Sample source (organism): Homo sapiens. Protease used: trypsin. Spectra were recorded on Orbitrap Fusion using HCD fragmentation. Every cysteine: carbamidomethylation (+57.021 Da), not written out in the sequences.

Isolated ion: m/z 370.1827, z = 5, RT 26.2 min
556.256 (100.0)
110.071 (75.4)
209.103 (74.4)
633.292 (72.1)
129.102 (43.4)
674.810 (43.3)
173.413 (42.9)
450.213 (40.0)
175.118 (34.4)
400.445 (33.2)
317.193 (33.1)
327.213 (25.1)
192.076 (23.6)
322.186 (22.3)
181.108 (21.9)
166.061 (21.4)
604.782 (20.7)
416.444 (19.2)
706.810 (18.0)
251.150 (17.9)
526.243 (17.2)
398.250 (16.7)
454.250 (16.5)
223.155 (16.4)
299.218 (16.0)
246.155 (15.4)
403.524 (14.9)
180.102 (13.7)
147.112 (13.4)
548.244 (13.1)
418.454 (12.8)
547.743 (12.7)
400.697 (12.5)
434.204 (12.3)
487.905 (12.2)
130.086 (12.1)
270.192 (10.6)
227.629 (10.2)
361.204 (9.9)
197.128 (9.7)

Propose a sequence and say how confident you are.
* IAHIM[Oxidation]GPPDRCEHAAR 99%

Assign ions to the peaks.
175.12: y(1); 246.16: y(2); 317.19: y(3); 454.25: y(4); 227.63: y(4)++; 450.21: y(7)++; 556.26: y(9)++; 604.78: y(10)++; 403.52: y(10)+++; 633.29: y(11)++; 706.81: y(12)++; 322.19: b(3); 547.74: y(9)-NH3++; 674.81: y(12)-CH4SO++; 181.11: AH-CO internal; 209.10: AH internal; 223.16: HI-CO internal; 251.15: HI internal; 110.07: Imm-H; 548.24: y(9)-NH3++ isotope

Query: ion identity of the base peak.
mz=556.256; ion=y(9)++; description=the last 9 residues (PDRCEHAAR), charge 2+

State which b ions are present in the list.
b3.

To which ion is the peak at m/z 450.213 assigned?
Assignment for m/z 450.213: y(7)++, i.e. the last 7 residues (RCEHAAR), charge 2+.